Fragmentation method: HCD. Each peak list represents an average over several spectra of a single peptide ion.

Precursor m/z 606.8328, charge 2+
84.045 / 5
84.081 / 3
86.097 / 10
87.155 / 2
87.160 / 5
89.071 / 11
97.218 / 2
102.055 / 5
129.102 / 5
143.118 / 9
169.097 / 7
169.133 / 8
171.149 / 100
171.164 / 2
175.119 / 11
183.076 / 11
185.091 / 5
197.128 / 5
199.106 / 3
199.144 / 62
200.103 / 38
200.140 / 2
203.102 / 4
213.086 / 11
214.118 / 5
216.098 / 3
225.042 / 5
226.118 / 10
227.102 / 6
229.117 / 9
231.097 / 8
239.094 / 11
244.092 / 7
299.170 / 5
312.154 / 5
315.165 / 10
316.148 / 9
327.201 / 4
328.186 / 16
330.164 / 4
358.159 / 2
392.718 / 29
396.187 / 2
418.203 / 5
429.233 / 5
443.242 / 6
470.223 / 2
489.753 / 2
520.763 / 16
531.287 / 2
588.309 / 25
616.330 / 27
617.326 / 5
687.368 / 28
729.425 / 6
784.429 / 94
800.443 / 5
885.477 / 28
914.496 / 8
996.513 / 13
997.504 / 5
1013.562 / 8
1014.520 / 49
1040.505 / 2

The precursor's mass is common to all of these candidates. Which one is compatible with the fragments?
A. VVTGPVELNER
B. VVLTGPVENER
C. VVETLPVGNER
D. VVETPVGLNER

Option D.

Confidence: 99%
Assignments: 84.045 imm. E-H2O, 86.097 imm. L/I, 102.055 imm. E, 169.133 internal-PV-CO, 171.149 a2, 175.119 y1, 197.128 internal-PV, 199.106 internal-TP, 199.144 b2, 203.102 internal-ET-CO, 213.086 internal-ET-H2O, 216.098 internal-NE-CO, 229.117 internal-VE, 231.097 internal-ET, 244.092 internal-NE, 312.154 internal-VET-H2O, 328.186 b3, 330.164 internal-VET, 392.718 y7++, 418.203 y3, 429.233 b4, 443.242 y8++, 531.287 y4, 588.309 y5, 784.429 y7, 885.477 y8, 996.513 y9-H2O, 997.504 y9-H2O isotope, 1014.520 y9